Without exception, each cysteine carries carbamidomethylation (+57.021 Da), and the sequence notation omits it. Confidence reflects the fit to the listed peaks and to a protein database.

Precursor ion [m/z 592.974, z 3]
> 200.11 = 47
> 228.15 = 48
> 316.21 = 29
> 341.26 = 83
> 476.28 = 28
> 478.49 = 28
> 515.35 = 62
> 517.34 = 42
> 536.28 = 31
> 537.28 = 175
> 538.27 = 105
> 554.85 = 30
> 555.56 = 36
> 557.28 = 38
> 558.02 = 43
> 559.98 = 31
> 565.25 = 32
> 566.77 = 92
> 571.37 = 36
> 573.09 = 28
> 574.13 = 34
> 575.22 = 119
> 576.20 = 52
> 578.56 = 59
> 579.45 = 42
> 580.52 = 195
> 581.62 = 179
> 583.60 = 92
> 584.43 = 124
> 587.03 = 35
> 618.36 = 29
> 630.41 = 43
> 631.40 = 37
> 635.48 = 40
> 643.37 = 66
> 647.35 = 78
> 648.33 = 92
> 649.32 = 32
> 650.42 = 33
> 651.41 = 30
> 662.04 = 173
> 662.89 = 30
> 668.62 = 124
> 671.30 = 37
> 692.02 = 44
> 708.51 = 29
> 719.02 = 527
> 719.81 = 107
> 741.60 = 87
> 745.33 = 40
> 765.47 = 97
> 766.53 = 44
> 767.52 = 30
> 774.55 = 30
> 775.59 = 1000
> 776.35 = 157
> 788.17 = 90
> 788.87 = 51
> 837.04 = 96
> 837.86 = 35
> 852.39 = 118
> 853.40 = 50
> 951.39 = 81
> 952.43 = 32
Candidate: NLLNYPIEHTFYPR
Confidence: 0.90
Other contenders: -
Modified residues: none
Formula: C84H121N21O22
Matched intensity: 38%
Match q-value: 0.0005
Measured neutral mass: 1775.900 Da
Ions assigned: 580.52 is y9 2+; 662.04 is y10 2+; 719.02 is y11 2+; 775.59 is y12 2+; 228.15 is b2; 341.26 is b3; 618.36 is b5; 200.11 is a2

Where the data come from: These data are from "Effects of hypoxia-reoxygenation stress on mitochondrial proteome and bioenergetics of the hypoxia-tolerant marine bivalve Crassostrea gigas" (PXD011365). Taxonomy: Magallana gigas. The sample: material: gill mitochondria; extract: phosphoprotein-enriched mitochondrial proteins. The protease used was trypsin. Fragment tolerance: 0.5 m/z.